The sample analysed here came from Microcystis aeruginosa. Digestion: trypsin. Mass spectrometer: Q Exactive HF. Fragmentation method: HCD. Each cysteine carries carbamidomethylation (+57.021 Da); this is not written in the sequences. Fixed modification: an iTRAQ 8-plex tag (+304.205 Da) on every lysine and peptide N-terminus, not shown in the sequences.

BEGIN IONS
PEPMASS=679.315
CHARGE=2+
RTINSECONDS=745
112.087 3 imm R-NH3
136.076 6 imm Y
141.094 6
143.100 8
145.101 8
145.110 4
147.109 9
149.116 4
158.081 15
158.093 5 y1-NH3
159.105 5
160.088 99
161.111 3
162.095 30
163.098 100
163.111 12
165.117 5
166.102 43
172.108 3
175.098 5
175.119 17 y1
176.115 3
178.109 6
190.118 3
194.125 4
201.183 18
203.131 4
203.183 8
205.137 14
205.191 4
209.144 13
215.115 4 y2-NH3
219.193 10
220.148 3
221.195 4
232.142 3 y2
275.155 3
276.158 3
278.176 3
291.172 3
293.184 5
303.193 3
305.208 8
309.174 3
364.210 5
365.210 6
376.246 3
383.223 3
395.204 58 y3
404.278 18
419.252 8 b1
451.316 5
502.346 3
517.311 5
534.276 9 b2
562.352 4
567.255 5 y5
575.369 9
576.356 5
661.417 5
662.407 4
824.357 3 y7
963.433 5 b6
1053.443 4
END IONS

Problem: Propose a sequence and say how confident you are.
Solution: NDQEGN[Deamidated]YGR, 99%

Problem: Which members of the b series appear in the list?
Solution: b1, b2 and b6.

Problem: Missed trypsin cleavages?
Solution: There are none.

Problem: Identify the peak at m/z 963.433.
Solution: At m/z 963.433 the ion is b6, which denotes the first 6 residues (NDQEGN), charge 1+.